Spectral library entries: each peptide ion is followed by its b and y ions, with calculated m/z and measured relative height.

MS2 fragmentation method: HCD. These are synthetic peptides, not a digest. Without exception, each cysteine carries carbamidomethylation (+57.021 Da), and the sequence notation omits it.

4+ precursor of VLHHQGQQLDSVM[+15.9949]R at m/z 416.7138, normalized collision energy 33
    175.119 / 575 <y1>
    211.115 / 49 <y3++>
    213.160 / 194 <b2>
    254.631 / 70 <y4++>
    267.477 / 21 <b7+++>
    308.172 / 26 <b5++>
    322.154 / 915 <y2>
    336.682 / 140 <b6++>
    350.219 / 238 <b3>
    400.712 / 999 <b7++>
    415.211 / 140 <b11+++>
    421.223 / 300 <y3>
    464.741 / 865 <b8++>
    487.278 / 196 <b4>
    508.255 / 819 <y4>
    521.283 / 78 <b9++>
    525.256 / 39 <y9++>
    578.797 / 82 <b10++>
    615.336 / 172 <b5>
    623.282 / 516 <y5>
    672.358 / 195 <b6>
    736.366 / 52 <y6>
    800.416 / 431 <b7>
    928.475 / 65 <b8>

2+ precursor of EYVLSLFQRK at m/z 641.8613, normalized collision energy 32
    147.113 / 54 <y1>
    293.113 / 799 <b2>
    303.214 / 58 <y2>
    346.216 / 22 <y5++>
    389.732 / 107 <y6++>
    392.182 / 331 <b3>
    431.272 / 106 <y3>
    446.274 / 206 <y7++>
    495.808 / 223 <y8++>
    505.266 / 28 <b4>
    568.809 / 9 <b9++>
    577.340 / 86 <y9++>
    578.341 / 341 <y4>
    592.298 / 15 <b5>
    691.425 / 279 <y5>
    778.457 / 999 <y6>
    891.541 / 798 <y7>
    990.609 / 327 <y8>
    1136.610 / 13 <b9>

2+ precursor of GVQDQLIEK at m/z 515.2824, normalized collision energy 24
    147.113 / 131 <y1>
    157.097 / 403 <b2>
    276.155 / 273 <y2>
    285.156 / 160 <b3>
    315.695 / 5 <y5++>
    389.239 / 166 <y3>
    400.183 / 36 <b4>
    437.237 / 944 <y7++>
    486.772 / 64 <y8++>
    502.324 / 110 <y4>
    528.241 / 25 <b5>
    630.382 / 125 <y5>
    641.325 / 63 <b6>
    745.409 / 673 <y6>
    754.409 / 54 <b7>
    873.468 / 999 <y7>
    883.452 / 40 <b8>